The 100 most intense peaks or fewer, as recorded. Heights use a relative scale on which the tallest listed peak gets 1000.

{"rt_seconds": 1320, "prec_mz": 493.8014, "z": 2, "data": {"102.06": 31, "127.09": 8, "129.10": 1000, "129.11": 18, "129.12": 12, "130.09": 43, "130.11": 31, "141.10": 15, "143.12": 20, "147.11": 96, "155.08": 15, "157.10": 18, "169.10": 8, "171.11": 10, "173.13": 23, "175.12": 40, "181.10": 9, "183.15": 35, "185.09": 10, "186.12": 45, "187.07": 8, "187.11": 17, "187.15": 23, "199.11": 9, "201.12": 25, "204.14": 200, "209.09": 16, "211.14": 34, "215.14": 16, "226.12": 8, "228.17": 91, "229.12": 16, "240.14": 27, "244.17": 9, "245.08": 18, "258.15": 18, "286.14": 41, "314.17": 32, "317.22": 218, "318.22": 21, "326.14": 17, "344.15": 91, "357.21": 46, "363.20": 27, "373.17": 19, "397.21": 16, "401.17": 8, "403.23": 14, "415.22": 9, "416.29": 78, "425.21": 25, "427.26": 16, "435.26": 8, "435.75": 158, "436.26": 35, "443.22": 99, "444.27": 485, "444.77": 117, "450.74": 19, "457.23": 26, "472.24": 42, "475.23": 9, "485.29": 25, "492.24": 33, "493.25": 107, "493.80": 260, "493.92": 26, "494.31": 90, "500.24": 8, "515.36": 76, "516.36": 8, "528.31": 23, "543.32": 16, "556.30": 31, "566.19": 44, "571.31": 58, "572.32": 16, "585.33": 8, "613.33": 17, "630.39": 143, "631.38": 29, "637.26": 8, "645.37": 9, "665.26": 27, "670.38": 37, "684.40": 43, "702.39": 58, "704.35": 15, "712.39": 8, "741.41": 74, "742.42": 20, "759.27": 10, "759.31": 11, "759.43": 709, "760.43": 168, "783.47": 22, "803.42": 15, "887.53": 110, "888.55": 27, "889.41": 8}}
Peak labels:
y1	147.11
y2	204.14
y3	317.22
y4	416.29
y5	515.36
y6	630.39
y7	759.43
y8	887.53
y8 2+	444.27
b2	228.17
b3	357.21
b4	472.24
b5	571.31
b6	670.38
b7	783.47
y1-H2O	129.10
y1-NH3	130.09
y2-H2O	186.12
y2-NH3	187.11
y7-H2O	741.41
y8-H2O 2+	435.26
y8-NH3 2+	435.75
b2-NH3	211.14
a5	543.32
precursor-NH3 2+	485.29
precursor 2+	493.80
LG-CO internal	143.12
LG internal	171.11
KE-H2O internal	240.14
ED internal	245.08
KE internal	258.15
DVV internal	314.17
EDV-H2O internal	326.14
EDV internal	344.15
KED internal	373.17
DVVL internal	427.26
EDVV internal	443.22
E immonium	102.06
y3 isotope	318.22
y8-NH3 2+ isotope	436.26
y8 2+ isotope	444.77
precursor 2+ isotope	494.31
y5 isotope	516.36
b5 isotope	572.32
y6 isotope	631.38
y7-H2O isotope	742.42
y7 isotope	760.43
What it could be: {"VKEDVVLGK": "firm"}
PTMs: none; Molecular formula: C44H79N11O14; Theoretical neutral mass: 985.5808 Da; Mass error: +7.5 ppm; Share of listed intensity explained: 82%

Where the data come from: Conditions of this sample: run type: standard; material: synthetic tryptic peptide pool. How were the spectra acquired? On Orbitrap Fusion ETD, using HCD. The peptides are synthetic standards.